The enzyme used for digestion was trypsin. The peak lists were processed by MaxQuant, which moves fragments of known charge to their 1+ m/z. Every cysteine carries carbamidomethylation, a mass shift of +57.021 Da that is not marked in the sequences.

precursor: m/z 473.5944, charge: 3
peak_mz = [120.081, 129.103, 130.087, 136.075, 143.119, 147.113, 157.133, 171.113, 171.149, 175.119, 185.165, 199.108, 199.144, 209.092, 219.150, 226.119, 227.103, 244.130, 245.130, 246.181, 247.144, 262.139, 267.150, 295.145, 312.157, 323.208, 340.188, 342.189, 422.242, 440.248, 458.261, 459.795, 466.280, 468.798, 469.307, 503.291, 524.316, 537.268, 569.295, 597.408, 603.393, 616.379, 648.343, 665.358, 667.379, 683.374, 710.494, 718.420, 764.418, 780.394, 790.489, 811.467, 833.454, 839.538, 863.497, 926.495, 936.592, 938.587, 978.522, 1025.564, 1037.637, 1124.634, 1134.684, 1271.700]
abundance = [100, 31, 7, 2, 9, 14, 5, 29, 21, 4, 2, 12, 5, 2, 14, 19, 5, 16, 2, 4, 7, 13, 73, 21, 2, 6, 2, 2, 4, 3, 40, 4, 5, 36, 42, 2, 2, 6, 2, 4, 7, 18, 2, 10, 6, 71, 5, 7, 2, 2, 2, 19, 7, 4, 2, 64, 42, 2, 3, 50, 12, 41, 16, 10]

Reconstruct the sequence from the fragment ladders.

A precursor at m/z 473.5944 with charge 3+ means a neutral mass of 1417.761 Da.

In the y series, reading runs from the C-terminus and begins at water plus a proton (19.018):
y1 147.113: +128.095 = K
y2 262.139: +115.026 = D
y4 458.261: +196.122 = a gap, perhaps P + V
y6 683.374: +225.113 = a gap, perhaps P + Q
y7 811.467: +128.093 = K
y8 926.495: +115.028 = D
y9 1025.564: +99.069 = V
y10 1124.634: +99.070 = V
y11 1271.700: +147.066 = F
What remains between the final y ion and the whole peptide (MH+)? 147.07 = F

b series from the N-terminal end, starting value H+ (1.007):
b2 295.145: +294.138 = a gap consistent with F + F
b? 833.454: +538.309 = a gap (residues unknown)

The complement of y 683.374 lies 97.05 from b 833.454: P
The complement of y 458.261 lies 128.06 from b 833.454: Q

These steps get as far as FFVVDKPQ[196.122 Da]DK, leaving the gaps open.

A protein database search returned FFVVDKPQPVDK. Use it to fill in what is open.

196.122: PV, 196.121 by calculation
Calculated mass 1417.761 Da; observed 1417.761 Da.

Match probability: 99%
Fragment assignments: y1 at 147.113; y2 at 262.139; y4 at 458.261; y6 at 683.374; y6^2 at 342.189; y7 at 811.467; y8 at 926.495; y9 at 1025.564; y10 at 1124.634; y11 at 1271.700; b2 at 295.145; b7 at 833.454; y1-18 at 129.103; y1-17 at 130.087; y2-18 at 244.130; y4-18 at 440.248; y5-17 at 569.295; y6-18 at 665.358; a2 at 267.150; internal VV-28 at 171.149; internal VV at 199.144; internal FV-28 at 219.150; internal PQ at 226.119; internal FV at 247.144; internal PVD at 312.157; internal PQPV at 422.242; internal PQPVD at 537.268; immonium F at 120.081